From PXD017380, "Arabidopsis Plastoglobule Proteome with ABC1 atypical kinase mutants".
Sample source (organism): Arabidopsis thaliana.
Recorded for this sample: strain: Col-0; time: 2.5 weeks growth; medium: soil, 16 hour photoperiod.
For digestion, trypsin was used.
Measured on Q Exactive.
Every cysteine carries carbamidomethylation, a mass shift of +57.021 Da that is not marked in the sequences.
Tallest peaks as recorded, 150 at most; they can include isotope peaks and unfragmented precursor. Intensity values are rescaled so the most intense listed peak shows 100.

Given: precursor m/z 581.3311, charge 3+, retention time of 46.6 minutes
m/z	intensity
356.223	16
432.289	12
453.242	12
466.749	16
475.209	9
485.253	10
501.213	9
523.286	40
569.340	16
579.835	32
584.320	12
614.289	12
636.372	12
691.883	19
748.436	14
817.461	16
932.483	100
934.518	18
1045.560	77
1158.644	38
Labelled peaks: [(432.289, "y4"), (453.242, "b4-18"), (466.749, "y8^2+"), (485.253, "internal-TFHV"), (523.286, "y9^2+"), (569.340, "y5"), (584.320, "b5"), (636.372, "y11^2+"), (691.883, "y12-18^2+"), (748.436, "y13-18^2+"), (817.461, "y7"), (932.483, "y8"), (1045.560, "y9"), (1158.644, "y10")]
Sequence: EVLELLLDTFHVVSK
Confidence: confident, 99%
Other contenders: none close
Elemental formula: C81H132N18O24 | Calculated mass: 1740.9662 Da | Mass error: +3.0 ppm | Matched intensity: 81% | Bonds covered: 7 of 14